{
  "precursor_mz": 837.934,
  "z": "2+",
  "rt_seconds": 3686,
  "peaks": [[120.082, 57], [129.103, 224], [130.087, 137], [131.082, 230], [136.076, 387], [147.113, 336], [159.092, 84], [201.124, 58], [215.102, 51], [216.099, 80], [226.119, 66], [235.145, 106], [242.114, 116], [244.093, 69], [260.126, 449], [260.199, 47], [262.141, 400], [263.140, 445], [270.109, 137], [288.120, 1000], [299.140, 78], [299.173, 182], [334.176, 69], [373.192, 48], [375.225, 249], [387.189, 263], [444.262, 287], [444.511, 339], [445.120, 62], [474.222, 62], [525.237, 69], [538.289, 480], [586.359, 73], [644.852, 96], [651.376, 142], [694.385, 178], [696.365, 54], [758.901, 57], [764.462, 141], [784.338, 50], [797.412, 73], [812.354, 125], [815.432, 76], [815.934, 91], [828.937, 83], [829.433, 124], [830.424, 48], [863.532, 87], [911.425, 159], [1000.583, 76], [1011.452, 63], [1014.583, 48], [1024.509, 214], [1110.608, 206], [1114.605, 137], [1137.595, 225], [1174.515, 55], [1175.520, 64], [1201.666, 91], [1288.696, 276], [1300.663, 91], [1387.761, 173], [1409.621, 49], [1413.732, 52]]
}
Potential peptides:
1. (+57.02)-TEVSSNHVLIYLDK	0.60
2. TE(+57.02)VSSNHVLIYLDK	0.25
3. something else	0.15
These differ only in where the modification sits.
Peaks accounted for (first sequence): b2+ 288.120; y4+ 538.289; a2+ 260.126; y2+ 262.141; imm. Y 136.076; y1+ 147.113; y11+ 1288.696; b3+ 387.189; y3+ 375.225; a1+ 131.082; b10+ 1137.595; y1-H2O+ 129.103; b9+ 1024.509; y12++ 694.385; y12+ 1387.761; b8+ 911.425; y5+ 651.376; y6+ 764.462; y1-NH3+ 130.087; b2-H2O+ 270.109; b7+ 812.354; parent-NH3++ 829.433; y11++ 644.852; y10+ 1201.666; b11+ 1300.663; y7+ 863.532; parent-H2O++ 828.937; y8+ 1000.583; b4+ 474.222; y13++ 758.901; b12+ 1413.732

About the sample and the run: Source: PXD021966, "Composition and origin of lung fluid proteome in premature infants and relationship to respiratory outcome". Sample source (organism): Homo sapiens. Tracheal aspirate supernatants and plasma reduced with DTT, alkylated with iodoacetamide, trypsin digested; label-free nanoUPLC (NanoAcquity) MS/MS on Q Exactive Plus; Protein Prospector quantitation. Sample conditions: material: blood plasma; clinical group: intubated premature infant with lung injury. The proteins were cleaved with trypsin. Fragmentation technique: HCD.